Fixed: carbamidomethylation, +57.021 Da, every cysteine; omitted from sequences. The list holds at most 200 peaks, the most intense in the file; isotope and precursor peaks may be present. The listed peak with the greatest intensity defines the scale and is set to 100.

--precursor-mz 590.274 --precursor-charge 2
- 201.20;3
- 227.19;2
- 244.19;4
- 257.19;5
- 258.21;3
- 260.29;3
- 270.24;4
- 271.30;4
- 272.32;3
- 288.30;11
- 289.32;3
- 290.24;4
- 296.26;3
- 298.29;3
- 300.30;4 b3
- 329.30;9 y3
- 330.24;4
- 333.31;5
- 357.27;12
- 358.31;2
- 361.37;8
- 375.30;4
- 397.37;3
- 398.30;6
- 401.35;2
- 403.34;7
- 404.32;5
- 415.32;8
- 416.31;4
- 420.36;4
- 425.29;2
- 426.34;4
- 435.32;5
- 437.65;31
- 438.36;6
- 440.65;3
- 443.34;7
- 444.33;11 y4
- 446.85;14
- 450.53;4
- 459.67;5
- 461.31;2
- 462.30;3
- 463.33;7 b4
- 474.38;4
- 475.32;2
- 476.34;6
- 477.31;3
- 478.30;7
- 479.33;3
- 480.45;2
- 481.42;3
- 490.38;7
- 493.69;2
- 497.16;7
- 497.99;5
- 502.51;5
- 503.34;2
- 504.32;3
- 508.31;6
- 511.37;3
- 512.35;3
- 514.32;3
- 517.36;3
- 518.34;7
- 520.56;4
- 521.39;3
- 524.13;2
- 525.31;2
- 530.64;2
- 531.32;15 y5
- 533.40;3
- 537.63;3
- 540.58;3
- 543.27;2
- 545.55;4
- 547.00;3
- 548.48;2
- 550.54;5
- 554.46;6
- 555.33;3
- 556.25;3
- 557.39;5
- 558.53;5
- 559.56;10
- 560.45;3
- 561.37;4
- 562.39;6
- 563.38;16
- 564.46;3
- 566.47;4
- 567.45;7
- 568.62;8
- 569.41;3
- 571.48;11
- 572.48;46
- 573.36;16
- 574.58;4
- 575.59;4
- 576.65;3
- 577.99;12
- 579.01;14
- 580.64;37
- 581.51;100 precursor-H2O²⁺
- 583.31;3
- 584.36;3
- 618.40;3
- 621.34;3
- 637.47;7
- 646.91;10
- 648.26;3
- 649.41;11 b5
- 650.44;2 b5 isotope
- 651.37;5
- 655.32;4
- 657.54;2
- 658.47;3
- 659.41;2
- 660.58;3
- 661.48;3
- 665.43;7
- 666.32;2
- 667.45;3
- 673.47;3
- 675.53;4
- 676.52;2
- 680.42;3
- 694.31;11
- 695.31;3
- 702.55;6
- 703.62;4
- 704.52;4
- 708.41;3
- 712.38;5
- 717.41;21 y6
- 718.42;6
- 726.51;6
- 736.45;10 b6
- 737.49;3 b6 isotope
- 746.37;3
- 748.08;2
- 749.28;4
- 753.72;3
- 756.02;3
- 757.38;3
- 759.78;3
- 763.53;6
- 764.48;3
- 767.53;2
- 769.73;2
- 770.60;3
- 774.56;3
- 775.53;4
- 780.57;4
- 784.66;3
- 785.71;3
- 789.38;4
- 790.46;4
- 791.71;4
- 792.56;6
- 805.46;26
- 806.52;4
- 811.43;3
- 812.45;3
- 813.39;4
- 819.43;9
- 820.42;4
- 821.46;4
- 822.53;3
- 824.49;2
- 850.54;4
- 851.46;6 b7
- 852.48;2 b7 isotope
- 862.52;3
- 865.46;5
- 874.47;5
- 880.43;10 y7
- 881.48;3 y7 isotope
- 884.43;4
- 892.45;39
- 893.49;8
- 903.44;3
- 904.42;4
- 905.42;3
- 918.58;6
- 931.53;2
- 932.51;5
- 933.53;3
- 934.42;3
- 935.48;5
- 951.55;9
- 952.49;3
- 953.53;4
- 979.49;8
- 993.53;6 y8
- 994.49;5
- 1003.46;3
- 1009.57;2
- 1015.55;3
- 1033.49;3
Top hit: GELYWSDPGR (near certain)
Formula: C53H74N14O17
Monoisotopic mass: 1178.5356 Da
Explained intensity: 18%
Bond coverage: 6 of 9
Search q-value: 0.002
Precursor neutral mass: 1178.533 Da
Order not shown by the fragments: G1-E2, P8-R10

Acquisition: The sample analysed here came from Magallana gigas. Cleaved with trypsin. Expect fragment mass errors of up to 0.5 m/z.